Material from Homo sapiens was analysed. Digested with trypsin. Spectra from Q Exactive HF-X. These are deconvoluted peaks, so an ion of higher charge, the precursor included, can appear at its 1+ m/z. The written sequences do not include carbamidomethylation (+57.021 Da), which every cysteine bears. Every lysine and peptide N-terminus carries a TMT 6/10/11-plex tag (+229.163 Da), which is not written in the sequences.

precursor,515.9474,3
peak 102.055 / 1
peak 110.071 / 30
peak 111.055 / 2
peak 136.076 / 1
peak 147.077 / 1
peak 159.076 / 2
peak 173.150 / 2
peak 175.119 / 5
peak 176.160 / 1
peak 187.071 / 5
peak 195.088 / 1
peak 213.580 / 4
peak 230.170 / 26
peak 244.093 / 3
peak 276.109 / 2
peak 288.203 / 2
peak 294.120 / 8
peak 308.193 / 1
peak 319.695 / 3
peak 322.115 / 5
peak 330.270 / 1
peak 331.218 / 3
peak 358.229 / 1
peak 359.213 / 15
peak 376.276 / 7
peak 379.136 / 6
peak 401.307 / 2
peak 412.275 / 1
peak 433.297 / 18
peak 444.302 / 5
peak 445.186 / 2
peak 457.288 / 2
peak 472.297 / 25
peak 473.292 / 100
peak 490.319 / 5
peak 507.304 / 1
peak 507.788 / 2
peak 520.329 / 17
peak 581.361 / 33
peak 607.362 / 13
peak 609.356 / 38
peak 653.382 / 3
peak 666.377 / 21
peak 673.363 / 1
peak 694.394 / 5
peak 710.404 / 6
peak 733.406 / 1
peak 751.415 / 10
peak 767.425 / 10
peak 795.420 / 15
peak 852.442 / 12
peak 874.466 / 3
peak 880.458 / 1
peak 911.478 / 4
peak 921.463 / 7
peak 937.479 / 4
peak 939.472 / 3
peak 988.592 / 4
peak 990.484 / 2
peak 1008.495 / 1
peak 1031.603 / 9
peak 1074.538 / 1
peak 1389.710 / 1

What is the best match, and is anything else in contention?
ELHGEGSSSGK
Probability correct: 99%
Other possibilities: none

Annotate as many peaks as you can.
376.276 (y1), 433.297 (y2), 520.329 (y3), 607.362 (y4), 694.394 (y5), 751.415 (y6), 880.458 (y7), 937.479 (y8), 1074.538 (y9), 359.213 (b1), 472.297 (b2), 609.356 (b3), 666.377 (b4), 795.420 (b5), 852.442 (b6), 939.472 (b7), 733.406 (y6-H2O), 921.463 (b7-H2O), 1008.495 (b8-H2O), 331.218 (a1), 444.302 (a2), 581.361 (a3), 767.425 (a5), 911.478 (a7), 159.076 (int GE-CO), 187.071 (int GE), 195.088 (int HG), 244.093 (int GEG), 102.055 (immonium E), 110.071 (immonium H), 230.170 (tag ion)

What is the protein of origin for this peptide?
Small ribosomal subunit protein eS1 (RPS3A, P61247), residues 230 to 240.

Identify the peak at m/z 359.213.
That's b1 at m/z 359.213, in other words the first residue (E), charge 1+.

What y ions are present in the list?
y1, y2, y3, y4, y5, y6, y7, y8 and y9.